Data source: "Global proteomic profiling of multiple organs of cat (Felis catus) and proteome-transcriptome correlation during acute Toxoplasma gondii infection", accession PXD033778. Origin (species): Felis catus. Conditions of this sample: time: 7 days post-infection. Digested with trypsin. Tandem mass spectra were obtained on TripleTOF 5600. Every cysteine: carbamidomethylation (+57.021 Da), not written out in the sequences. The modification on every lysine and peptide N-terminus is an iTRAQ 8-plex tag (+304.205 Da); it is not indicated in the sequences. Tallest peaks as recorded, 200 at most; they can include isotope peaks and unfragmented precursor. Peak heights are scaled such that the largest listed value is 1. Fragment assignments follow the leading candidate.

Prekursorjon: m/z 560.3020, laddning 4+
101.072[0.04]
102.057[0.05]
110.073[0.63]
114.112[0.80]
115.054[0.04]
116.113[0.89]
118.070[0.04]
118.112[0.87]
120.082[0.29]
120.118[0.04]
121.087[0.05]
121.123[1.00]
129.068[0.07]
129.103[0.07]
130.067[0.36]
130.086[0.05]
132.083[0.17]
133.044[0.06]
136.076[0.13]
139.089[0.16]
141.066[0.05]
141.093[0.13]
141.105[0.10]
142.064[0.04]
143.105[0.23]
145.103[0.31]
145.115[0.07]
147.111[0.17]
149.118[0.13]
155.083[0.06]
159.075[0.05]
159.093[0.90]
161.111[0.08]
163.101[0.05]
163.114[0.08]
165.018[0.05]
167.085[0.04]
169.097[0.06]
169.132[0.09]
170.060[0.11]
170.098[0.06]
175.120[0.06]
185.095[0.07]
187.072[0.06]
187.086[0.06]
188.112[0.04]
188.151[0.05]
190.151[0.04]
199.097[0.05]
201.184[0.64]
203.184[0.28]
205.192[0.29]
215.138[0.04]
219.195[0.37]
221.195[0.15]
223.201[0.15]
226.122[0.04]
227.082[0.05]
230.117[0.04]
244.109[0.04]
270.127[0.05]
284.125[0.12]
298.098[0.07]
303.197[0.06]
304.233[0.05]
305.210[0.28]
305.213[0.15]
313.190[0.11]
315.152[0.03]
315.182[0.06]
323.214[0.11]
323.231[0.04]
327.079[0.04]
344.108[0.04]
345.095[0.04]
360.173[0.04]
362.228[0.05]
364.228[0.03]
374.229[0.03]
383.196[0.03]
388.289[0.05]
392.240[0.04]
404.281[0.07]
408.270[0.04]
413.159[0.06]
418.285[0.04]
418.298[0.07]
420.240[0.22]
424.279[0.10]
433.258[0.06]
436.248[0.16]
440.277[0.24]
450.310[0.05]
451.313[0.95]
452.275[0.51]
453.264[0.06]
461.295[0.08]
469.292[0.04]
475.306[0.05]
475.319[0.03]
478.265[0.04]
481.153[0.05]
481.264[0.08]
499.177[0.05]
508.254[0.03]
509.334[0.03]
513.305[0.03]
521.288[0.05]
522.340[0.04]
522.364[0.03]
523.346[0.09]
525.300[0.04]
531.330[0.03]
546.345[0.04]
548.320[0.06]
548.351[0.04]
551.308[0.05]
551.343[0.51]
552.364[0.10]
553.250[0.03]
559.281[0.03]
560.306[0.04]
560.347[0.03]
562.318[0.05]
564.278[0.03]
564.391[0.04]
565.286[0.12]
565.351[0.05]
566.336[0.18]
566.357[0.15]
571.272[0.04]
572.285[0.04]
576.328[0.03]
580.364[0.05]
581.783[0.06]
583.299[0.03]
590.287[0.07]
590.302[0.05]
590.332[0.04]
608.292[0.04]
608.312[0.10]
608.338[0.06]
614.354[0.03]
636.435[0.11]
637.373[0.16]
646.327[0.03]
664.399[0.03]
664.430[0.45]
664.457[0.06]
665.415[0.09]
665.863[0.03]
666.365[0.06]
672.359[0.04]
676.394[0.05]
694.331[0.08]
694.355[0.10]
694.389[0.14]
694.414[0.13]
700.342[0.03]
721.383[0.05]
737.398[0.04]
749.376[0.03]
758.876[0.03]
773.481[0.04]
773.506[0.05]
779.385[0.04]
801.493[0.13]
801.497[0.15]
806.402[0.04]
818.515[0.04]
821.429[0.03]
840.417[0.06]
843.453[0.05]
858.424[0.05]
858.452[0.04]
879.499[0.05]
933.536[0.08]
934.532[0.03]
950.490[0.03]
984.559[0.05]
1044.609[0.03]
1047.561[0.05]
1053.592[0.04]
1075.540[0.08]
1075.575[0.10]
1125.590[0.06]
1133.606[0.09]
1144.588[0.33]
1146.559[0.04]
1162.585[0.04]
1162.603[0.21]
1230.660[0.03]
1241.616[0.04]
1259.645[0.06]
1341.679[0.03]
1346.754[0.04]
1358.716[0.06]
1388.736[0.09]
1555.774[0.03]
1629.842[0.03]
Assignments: 451.313 [y1 +K]; 566.336 [y2 +D]; 637.373 [y3 +A]; 694.414 [y4 +G]; 452.275 [b1 +F]; 551.343 [b2 +V]; 664.430 [b3 +I]; 801.493 [b4 +H]; 481.264 [b5²⁺ +C]; 1075.575 [b6 +N]; 1162.603 [b7 +S]; 1259.645 [b8 +P]; 1358.716 [b9 +V]; 676.394 [y4-H2O]; 779.385 [y11-NH3²⁺]; 392.240 [b4-H2O²⁺]; 1144.588 [b7-H2O]; 1241.616 [b8-H2O]; 1341.679 [b9-NH3]; 424.279 [a1]; 523.346 [a2]; 636.435 [a3]; 1047.561 [a6]; 110.073 [H immonium]; 159.093 [W immonium]; 305.210 [intact tag]; 114.112 [reporter ion]; 116.113 [reporter ion]; 118.112 [reporter ion]; 120.118 [reporter ion]; 121.123 [reporter ion]
Peptide call: FVIHCNSPVWGADK
Confidence in the match: near certain
Chemical formula: C88[13C]14H156N26[15N]2O26S; Theoretical neutral mass: 2237.1877 Da; Error: -3.9 ppm; Intensity explained: 44%; Protein: Macro domain-containing protein (MACROH2A1, A0ABI7XP10); Species: Felis catus